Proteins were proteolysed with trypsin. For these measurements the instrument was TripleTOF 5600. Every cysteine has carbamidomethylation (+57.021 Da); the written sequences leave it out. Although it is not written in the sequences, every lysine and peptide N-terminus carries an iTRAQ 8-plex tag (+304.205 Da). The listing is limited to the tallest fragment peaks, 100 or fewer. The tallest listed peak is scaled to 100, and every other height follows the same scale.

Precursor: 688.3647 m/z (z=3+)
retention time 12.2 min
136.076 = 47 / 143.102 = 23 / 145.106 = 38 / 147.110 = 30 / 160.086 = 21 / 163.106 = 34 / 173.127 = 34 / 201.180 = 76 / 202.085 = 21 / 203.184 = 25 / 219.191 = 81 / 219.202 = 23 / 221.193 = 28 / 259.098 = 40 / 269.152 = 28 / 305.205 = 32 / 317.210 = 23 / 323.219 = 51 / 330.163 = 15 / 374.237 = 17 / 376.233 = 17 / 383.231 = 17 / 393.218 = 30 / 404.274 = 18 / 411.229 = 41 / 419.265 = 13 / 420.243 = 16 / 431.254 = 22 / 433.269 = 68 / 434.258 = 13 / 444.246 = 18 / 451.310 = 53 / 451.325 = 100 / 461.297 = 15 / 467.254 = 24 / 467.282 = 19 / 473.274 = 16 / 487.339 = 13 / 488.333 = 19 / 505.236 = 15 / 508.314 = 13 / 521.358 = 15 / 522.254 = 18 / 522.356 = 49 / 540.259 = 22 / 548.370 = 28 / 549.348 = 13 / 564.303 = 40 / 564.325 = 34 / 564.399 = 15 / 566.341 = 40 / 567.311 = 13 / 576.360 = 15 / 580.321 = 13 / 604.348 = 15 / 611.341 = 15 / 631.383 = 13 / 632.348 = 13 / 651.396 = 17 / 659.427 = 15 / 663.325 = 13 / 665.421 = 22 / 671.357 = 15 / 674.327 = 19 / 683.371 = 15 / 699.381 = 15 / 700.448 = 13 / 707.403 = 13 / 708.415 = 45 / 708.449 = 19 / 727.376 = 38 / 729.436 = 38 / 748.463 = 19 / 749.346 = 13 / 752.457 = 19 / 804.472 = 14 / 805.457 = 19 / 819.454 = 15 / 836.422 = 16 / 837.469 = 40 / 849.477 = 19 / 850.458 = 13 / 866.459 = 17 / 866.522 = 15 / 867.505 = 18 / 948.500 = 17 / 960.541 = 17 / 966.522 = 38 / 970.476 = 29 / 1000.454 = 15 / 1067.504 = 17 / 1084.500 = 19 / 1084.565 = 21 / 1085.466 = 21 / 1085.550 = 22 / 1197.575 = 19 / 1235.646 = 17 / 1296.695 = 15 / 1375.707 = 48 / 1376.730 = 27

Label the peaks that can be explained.
y1: 451.325
y2: 566.341
y3: 665.421
y4: 752.457
b1: 433.269
b2: 564.303
b3: 727.376
b5: 970.476
b6: 1084.500
b7: 1197.575
y5-NH3: 849.477
a3: 699.381
imm. Y: 136.076

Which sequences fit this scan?
1) QMYQDNINSVDK [very strong, 99%]

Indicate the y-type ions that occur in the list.
y1, y2, y3 and y4.